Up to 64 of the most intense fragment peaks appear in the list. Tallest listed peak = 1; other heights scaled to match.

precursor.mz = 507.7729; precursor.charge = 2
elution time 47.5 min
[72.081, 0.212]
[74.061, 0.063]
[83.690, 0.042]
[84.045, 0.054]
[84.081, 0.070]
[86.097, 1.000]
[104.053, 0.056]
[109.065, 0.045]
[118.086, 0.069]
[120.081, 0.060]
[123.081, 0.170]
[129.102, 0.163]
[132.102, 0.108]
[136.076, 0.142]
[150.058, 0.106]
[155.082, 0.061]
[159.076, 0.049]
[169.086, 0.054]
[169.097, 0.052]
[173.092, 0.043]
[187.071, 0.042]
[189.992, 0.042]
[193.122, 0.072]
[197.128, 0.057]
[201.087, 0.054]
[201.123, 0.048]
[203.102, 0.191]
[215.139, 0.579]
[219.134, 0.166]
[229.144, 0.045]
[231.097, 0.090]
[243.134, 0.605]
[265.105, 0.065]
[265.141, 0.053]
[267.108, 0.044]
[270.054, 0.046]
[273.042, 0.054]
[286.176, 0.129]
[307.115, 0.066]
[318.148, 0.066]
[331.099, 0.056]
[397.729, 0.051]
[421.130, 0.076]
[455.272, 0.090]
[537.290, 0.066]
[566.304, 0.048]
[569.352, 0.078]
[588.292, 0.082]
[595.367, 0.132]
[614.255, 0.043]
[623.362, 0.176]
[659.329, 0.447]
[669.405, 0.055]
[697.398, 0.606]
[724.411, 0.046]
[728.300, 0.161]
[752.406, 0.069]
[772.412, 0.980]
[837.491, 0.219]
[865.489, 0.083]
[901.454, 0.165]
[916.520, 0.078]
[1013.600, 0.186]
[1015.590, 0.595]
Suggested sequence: LELARNPAM, probability 50%; LEIARNPAM, probability 50%
I/L variants: identical fragment masses.
Peaks accounted for for the first candidate:
- 84.045: immonium E-H2O
- 86.097: immonium L/I
- 104.053: immonium M
- 150.058: y1
- 169.097: int. PA
- 215.139: a2
- 243.134: b2
- 318.148: y3
- 397.729: b7++
- 455.272: int. LARN
- 588.292: y5
- 659.329: y6
- 669.405: a6
- 697.398: b6
- 772.412: y7
- 837.491: a8
- 865.489: b8
- 901.454: y8

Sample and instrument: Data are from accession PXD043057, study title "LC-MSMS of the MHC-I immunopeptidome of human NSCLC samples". Organism(s): Homo sapiens. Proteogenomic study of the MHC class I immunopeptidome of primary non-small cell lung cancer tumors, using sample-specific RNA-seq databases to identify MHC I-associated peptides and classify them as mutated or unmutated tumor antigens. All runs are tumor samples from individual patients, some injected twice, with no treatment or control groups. Sample conditions: material: lung tumor tissue; clinical group: non-small cell lung carcinoma; extract: MHC class I immunoprecipitation (W6/32), eluted peptides. The samples were not digested with a protease. Instrument = orbitrap.